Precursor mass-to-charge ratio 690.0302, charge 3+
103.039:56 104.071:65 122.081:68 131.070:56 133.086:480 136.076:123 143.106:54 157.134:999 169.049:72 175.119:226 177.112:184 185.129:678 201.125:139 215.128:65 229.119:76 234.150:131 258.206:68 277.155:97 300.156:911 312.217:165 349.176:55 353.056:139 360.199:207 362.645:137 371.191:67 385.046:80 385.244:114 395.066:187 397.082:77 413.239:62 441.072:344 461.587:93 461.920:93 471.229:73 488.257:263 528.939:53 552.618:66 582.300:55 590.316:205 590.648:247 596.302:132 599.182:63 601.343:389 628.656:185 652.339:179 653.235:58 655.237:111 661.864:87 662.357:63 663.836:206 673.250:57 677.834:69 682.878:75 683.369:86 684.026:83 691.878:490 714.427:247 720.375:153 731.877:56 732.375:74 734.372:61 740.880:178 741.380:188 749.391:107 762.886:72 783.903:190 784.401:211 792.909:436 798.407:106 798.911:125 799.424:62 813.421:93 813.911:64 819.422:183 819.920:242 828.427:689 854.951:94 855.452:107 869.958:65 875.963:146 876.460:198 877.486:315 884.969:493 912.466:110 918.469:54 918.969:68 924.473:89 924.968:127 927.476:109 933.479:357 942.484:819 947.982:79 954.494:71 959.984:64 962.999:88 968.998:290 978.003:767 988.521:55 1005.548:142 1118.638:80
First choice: no confident match
Observed mass: 2067.069 Da

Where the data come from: Species in the dataset: Homo sapiens and Mus musculus. Sample details: strain: SH-SY5Y; material: SH-SY5Y cells differentiated into neurons; genotype: SACS knockout; treatment: anti-sacsin immunoprecipitation; extract: sacsin immunoprecipitation eluate; method: Q Exactive HF. Protease: trypsin. Method used for fragmentation: HCD.